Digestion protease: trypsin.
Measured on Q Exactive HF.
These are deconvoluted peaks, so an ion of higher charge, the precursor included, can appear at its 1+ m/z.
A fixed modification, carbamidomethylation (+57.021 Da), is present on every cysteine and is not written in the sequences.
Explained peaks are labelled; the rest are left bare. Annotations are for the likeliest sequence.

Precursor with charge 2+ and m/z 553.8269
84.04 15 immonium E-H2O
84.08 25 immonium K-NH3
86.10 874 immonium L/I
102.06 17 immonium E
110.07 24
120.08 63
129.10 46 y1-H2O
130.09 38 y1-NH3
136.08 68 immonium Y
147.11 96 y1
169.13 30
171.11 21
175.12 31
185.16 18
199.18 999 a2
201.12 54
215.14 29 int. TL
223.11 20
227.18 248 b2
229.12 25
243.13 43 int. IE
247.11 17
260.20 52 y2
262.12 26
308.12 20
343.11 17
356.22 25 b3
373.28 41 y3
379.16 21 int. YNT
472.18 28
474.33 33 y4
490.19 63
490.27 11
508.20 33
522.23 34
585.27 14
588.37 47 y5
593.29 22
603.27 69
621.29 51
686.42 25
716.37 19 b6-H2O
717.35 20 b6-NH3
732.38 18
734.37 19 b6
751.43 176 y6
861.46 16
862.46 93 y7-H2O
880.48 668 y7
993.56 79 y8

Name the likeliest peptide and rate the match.
LIEYNTLLK (99%)

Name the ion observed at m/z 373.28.
At m/z 373.28 the ion is y3, which denotes the last 3 residues (LLK), charge 1+.

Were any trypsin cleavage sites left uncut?
None present.

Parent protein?
DNA-directed RNA polymerase II protein (AXX17_At4g09630, A0A178UT43), residues 52 to 60 (other genes whose proteins hold it: 2).

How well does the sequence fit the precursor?
Taking 553.8264 as the calculated m/z, the error equals +0.8 ppm.